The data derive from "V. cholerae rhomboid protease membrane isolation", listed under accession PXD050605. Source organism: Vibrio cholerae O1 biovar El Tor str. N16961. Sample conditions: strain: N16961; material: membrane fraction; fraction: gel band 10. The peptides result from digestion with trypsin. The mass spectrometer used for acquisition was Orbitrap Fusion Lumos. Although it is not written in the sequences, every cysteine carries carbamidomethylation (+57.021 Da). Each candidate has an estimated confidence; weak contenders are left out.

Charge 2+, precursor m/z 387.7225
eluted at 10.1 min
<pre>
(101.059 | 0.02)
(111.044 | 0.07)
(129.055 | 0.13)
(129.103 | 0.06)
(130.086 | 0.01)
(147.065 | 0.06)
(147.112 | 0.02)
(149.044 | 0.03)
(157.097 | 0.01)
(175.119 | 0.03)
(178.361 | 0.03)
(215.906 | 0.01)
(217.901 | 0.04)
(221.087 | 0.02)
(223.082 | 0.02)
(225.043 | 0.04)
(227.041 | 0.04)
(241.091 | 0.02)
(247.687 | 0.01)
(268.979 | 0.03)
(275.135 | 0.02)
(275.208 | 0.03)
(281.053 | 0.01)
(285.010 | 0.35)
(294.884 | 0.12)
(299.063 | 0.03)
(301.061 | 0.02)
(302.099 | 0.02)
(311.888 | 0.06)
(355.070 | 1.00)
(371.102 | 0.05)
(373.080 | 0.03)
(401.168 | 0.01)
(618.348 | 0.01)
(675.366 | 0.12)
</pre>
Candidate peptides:
1. VGDEVKK | 90%
Elemental formula: C33H59N9O12 | Monoisotopic mass: 773.4283 Da | Mass error: +2.7 ppm | Share of listed intensity explained: 11% | Order taken from the database: D3-E4
Peak identities: 129.10 a2, 130.09 y1-NH3, 147.11 y1, 157.10 b2, 275.21 y2, 401.17 b4, 618.35 y5, 675.37 y6